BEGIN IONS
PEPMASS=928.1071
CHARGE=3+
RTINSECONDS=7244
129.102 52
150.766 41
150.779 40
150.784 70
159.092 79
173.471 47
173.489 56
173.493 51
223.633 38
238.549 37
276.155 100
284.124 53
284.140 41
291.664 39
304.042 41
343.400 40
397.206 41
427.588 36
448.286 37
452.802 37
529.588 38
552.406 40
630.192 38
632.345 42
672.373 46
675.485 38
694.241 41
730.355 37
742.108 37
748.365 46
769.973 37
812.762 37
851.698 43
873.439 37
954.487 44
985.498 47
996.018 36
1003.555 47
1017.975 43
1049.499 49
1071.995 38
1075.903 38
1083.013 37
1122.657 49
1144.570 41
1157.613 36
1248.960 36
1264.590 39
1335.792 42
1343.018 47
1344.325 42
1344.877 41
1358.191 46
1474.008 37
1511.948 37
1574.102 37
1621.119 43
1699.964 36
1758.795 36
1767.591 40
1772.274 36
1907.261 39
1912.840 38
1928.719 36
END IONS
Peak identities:
* 159.092 = W immonium
* 276.155 = y2
* 284.124 = b3-H2O
* 397.206 = b4-H2O
* 672.373 = y5
* 730.355 = b6-H2O
* 748.365 = b6
* 985.498 = y8-CH4SO
* 1017.975 = y17++
* 1049.499 = y8
* 1144.570 = b10
* 1264.590 = y10
Peptide: ETAIWFPEGITSWSQTM[Oxidation]EPWLKE
Reliability: strong, 90%
Next best: none in contention
Chemical formula: C129H184N28O39S | Precursor mass error: -0.1 ppm | Matched intensity: 23% | Bonds covered: 6 of 22 | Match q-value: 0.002 | From protein: Nucleoside diphosphate kinase (CHLRE_07g325734v5, A0A2K3DJF1) | Protein positions: 140-162 | Species: Chlamydomonas reinhardtii | Precursor neutral mass: 2781.299 Da

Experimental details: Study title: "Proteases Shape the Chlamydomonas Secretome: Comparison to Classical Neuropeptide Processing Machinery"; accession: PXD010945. Origin (species): Chlamydomonas reinhardtii. Sample details: material: soluble secretome of mating gametes; extract: SDS-PAGE gel slice, tryptic digest. Cleavage enzyme: trypsin. These spectra were measured on Orbitrap Fusion.